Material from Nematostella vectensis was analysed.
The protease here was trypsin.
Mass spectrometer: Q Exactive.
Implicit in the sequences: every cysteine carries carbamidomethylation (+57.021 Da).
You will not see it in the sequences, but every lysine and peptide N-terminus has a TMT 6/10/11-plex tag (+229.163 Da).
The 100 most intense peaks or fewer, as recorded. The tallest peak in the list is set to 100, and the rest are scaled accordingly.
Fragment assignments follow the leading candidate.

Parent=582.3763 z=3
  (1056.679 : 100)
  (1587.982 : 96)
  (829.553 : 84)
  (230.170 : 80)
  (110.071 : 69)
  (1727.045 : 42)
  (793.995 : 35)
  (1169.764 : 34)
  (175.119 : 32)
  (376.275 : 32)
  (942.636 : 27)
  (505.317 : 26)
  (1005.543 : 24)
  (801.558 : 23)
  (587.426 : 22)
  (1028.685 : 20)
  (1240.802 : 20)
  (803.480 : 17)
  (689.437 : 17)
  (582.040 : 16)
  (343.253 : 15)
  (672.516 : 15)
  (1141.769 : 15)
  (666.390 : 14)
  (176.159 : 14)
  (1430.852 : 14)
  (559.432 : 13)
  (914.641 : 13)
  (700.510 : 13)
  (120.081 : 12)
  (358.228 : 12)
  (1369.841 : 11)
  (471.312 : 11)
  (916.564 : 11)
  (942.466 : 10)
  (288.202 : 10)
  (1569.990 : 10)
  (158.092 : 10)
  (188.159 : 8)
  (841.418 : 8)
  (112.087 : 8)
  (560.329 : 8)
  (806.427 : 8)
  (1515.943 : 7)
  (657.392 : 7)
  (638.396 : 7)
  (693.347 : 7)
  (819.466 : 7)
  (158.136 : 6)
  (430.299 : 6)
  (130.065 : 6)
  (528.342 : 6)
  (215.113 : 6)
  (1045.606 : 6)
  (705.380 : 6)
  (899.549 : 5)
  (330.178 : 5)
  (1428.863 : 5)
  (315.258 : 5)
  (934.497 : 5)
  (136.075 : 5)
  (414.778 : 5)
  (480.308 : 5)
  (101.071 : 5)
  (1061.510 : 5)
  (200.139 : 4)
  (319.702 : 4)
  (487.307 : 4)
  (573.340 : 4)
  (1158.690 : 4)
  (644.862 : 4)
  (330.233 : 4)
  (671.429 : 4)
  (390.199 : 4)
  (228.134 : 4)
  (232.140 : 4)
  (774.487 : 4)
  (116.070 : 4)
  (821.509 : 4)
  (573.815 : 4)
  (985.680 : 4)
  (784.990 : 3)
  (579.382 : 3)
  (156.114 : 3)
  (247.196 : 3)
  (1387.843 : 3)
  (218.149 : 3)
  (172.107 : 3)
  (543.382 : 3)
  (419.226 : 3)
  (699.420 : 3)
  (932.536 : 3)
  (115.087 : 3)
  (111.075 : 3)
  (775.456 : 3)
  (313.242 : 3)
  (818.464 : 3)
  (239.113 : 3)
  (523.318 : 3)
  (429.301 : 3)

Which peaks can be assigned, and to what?
y1 +K = 376.275; y2 +E = 505.317; y4 +LA = 689.437; y5 +N = 803.480; y6 +L = 916.564; y7 +E = 1045.606; y8 +I = 1158.690; b1 +K = 587.426; b2 +I = 700.510; b3 +E = 829.553; b4 +L = 942.636; b5 +N = 1056.679; b6 +L = 1169.764; b7 +A = 1240.802; b8 +E = 1369.841; y2-H2O = 487.307; y4-H2O = 671.429; a1 = 559.432; a2 = 672.516; a3 = 801.558; a4 = 914.641; a5 = 1028.685; a6 = 1141.769; cleaved tag = 230.170

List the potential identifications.
KIELNLAEK
Confidence in the match: 99%